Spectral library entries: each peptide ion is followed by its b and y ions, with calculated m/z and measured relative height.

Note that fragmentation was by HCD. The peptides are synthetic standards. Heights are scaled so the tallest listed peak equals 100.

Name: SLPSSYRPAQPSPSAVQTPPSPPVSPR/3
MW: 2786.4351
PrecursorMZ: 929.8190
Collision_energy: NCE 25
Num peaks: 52
175.1190 1 y1
201.1234 5 b2
272.1717 3 y2
278.1661 1 y5++
298.1761 1 b3
326.6925 7 y6++
359.2037 4 y3
385.2082 1 b4
418.7349 4 y8++
467.2613 100 y9++
472.2402 1 b5
517.7851 7 y10++
544.2802 1 b10++
555.3250 2 y5
581.8144 1 y11++
592.8066 1 b11++
631.3486 1 y12++
636.3226 1 b12++
652.3777 12 y6
728.3650 1 b14++
739.4097 2 y7
758.9095 9 y15++
763.8835 6 b15++
791.4046 7 b7
813.4177 8 b16++
836.4625 17 y8
850.9520 7 y17++
877.4470 7 b17++
914.9813 1 y18++
927.9709 17 b18++
933.5153 94 y9
959.4945 3 b9
976.4973 2 b19++
999.0262 1 y20++
1034.5629 24 y10
1068.5397 1 b21++
1077.0768 1 y21++
1087.5531 14 b10
1158.6084 1 y22++
1162.6215 12 y11
1202.1244 1 y23++
1245.6404 1 y24++
1261.6899 3 y12
1271.6378 11 b12
1294.1667 7 y25++
1332.7271 1 y13
1455.7227 1 b14
1516.8118 2 y15
1526.7598 3 b15
1625.8282 4 b16
1753.8867 2 b17
1854.9344 6 b18

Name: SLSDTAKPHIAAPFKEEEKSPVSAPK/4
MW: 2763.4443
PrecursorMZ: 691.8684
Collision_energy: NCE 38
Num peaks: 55
147.1128 15 y1
201.1234 51 b2
244.1656 100 y2
251.1552 5 y5++
288.1554 6 b3
299.6816 2 y6++
315.2027 15 y3
343.1976 1 y7++
402.2347 17 y4
403.1823 1 b4
407.2451 1 y8++
469.2405 4 b9++
501.3031 2 y5
504.2300 1 b5
524.9471 1 y14+++
525.7825 1 b10++
536.2877 2 y10++
561.3011 2 b11++
572.3052 1 y16+++
575.2672 1 b6
596.8196 1 b12++
598.3559 20 y6
600.8090 2 y11++
645.3461 1 b13++
651.3302 2 b18+++
655.6862 2 y18+++
664.8564 7 y12++
685.3879 16 y7
688.0371 2 y19+++
703.3621 1 b7
730.7354 1 y20+++
738.3907 6 y13++
754.4145 1 y21+++
786.9171 13 y14++
788.0970 1 y22+++
800.4149 1 b8
813.4828 7 y8
822.4356 7 y15++
826.4393 1 y23+++
855.4500 4 y24+++
857.9542 7 y16++
914.4962 4 y17++
937.4738 4 b9
942.5255 6 y9
976.4916 2 b18++
983.0256 3 y18++
1031.5520 11 y19++
1071.5681 6 y10
1095.5995 1 y20++
1121.5950 2 b11
1200.6107 9 y11
1328.7056 3 y12
1475.7740 1 y13
1572.8268 5 y14
1714.9010 2 y16

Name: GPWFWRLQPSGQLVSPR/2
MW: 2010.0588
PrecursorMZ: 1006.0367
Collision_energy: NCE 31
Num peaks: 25
155.0815 12 b2
175.1190 31 y1
272.1717 26 y2
341.1608 30 b3
359.2037 16 y3
458.2722 6 y4
488.2292 14 b4
571.3562 6 y5
674.3085 12 b5
720.8622 14 b12++
762.4257 11 y13++
777.4042 19 b13++
830.4097 26 b6
843.4683 5 y8
870.4545 8 b15++
928.9996 8 y15++
940.5211 100 y9
943.4937 15 b7
1068.5796 37 y10
1071.5522 49 b8
1181.6637 38 y11
1440.7172 13 b12
1553.8011 8 b13
1652.8696 13 b14
1739.9016 18 b15

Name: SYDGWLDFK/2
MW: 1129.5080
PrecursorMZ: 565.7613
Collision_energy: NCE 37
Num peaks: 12
147.1128 29 y1
251.1026 26 b2
294.1812 100 y2
366.1296 6 b3
409.2082 51 y3
423.1510 1 b4
522.2922 35 y4
609.2303 1 b5
708.3715 10 y5
765.3930 34 y6
880.4199 50 y7
1043.4833 2 y8

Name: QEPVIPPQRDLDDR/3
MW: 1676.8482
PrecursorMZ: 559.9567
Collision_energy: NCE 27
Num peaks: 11
175.1190 6 y1
258.1085 12 b2
290.1459 18 y2
507.7518 2 y8++
518.2569 3 y4
556.2782 72 y9++
612.8202 17 y10++
662.3544 7 y11++
694.8621 1 b12++
710.8808 100 y12++
775.4021 2 y13++

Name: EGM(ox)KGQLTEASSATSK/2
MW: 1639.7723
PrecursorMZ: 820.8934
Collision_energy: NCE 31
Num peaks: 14
234.1448 36 y2
334.1067 12 b3
335.1925 33 y3
493.2617 12 y5
580.2937 17 y6
651.3308 50 y7
654.3437 36 y13++
756.3721 45 y15++
760.3658 14 b7
780.3734 86 y8
881.4211 64 y9
994.5051 38 y10
1122.5637 14 y11
1179.5852 100 y12

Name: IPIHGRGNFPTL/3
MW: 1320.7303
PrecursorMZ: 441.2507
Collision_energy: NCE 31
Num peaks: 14
132.1019 94 y1
211.1441 51 b2
233.1496 18 y2
324.2282 7 b3
330.2024 8 y3
423.2407 64 b8++
461.2871 6 b4
496.7749 100 b9++
499.7620 6 y9++
545.3013 10 b10++
595.8251 21 b11++
845.4741 23 b8
861.4577 6 y8
992.5425 21 b9

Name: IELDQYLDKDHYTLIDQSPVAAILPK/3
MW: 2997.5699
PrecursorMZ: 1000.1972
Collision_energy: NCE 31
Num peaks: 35
147.1128 21 y1
243.1339 63 b2
244.1656 100 y2
356.2180 16 b3
357.2496 25 y3
471.2449 13 b4
541.3708 5 y5
599.3035 8 b5
612.4079 9 y6
626.3690 4 y12++
685.8329 11 b11++
762.3668 10 b6
767.3646 17 b12++
808.5291 43 y8
817.8885 33 b13++
874.4305 28 b14++
875.4509 15 b7
895.5612 24 y9
930.9725 12 b15++
988.4860 25 b16++
990.4778 8 b8
1005.0569 7 y18++
1023.6197 10 y10
1052.5153 10 b17++
1096.0314 19 b18++
1138.6466 45 y11
1144.5577 7 b19++
1200.6442 8 y21++
1229.6105 9 b21++
1233.5997 9 b10
1251.7307 17 y12
1265.1290 15 b22++
1322.1869 12 y23++
1370.6587 8 b11
1465.8624 8 y14

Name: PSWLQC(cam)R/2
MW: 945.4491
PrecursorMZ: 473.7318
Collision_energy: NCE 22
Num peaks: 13
175.1190 3 y1
185.0921 42 b2
335.1496 10 y2
371.1714 19 b3
381.6894 13 y5++
425.2054 5 y6++
463.2082 44 y3
484.2554 10 b4
576.2922 56 y4
612.3140 2 b5
762.3716 100 y5
772.3447 2 b6
849.4036 95 y6